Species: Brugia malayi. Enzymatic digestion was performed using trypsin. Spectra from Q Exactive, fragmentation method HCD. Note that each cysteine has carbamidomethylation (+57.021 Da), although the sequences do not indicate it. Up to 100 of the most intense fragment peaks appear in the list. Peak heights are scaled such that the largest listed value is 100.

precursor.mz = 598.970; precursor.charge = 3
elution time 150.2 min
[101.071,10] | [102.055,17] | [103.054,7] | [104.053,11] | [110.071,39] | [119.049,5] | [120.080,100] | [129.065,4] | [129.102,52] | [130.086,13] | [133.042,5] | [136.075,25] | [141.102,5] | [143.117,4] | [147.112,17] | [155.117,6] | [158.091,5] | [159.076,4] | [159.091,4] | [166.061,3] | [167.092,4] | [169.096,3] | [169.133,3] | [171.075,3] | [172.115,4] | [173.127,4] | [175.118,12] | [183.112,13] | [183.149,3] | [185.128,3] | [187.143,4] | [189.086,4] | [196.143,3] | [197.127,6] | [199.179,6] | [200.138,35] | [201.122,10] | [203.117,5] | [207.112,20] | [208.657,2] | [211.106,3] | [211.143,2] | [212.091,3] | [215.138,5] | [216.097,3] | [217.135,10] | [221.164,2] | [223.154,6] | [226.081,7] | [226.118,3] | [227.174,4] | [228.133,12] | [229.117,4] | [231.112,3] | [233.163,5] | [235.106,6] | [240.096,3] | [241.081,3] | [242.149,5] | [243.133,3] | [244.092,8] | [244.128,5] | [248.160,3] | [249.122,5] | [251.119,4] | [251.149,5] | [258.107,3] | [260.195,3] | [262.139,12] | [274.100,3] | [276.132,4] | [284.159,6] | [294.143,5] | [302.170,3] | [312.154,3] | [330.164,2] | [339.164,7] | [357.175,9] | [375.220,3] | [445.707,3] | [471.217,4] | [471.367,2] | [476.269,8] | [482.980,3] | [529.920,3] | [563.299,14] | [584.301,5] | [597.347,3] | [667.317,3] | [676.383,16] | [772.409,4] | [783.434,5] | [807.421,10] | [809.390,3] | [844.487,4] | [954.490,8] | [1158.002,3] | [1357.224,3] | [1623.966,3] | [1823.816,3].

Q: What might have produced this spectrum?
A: NIENLEQFMISTLDK (0.99)

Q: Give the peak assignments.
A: 120.08 = imm F | 129.10 = y1-H2O | 200.14 = a2 | 102.06 = imm E | 147.11 = y1 | 676.38 = y6 | 563.30 = y5 | 130.09 = y1-NH3 | 262.14 = y2 | 228.13 = b2 | 104.05 = imm M | 101.07 = imm Q | 807.42 = y7 | 357.18 = b3 | 954.49 = y8 | 476.27 = y4 | 339.16 = b3-H2O | 284.16 = internal-IST-H2O | 244.13 = y2-H2O | 584.30 = b5 | 471.22 = b4 | 302.17 = internal-IST | 375.22 = y3 | 312.15 = internal-TLD-H2O | 211.11 = b2-NH3 | 330.16 = internal-TLD

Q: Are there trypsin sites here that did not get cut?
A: None.

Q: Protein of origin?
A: Nuclear anchorage defective protein ANC-1, putative (Bm11366, A0A4E9FIL2), residues 1975 to 1989 (shared; other genes: 2).

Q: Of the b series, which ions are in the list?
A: b2, b3, b4 and b5.